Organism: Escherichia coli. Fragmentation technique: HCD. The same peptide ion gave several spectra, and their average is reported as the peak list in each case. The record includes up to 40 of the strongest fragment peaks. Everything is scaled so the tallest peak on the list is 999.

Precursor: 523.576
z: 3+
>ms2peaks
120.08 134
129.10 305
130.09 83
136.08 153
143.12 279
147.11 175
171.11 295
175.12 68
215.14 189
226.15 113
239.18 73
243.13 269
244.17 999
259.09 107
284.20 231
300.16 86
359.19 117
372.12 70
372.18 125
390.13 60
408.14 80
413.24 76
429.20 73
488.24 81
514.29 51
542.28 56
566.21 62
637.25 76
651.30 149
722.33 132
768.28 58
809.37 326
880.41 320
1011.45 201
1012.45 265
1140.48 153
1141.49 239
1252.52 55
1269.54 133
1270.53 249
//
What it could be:
1. GLIEEM(+15.99)ASAYEDPK (firm, 99%)
Intensity explained: 71%; Cleavages seen: 12 of 13; Organism: Escherichia coli; Residues the ladder does not order: G1-L2
Identified fragments: 147.11 y1 | 244.17 y2 | 359.19 y3 | 488.24 y4 | 651.30 y5 | 722.33 y6 | 809.37 y7 | 880.41 y8 | 171.11 b2 | 284.20 b3 | 413.24 b4 | 542.28 b5 | 129.10 y1-H2O | 130.09 y1-NH3 | 226.15 y2-H2O | 143.12 a2 | 514.29 a5 | 215.14 internal IE-CO | 243.13 internal IE | 259.09 internal EE | 372.18 internal IEE | 390.13 internal YED-H2O | 408.14 internal YED | 136.08 imm Y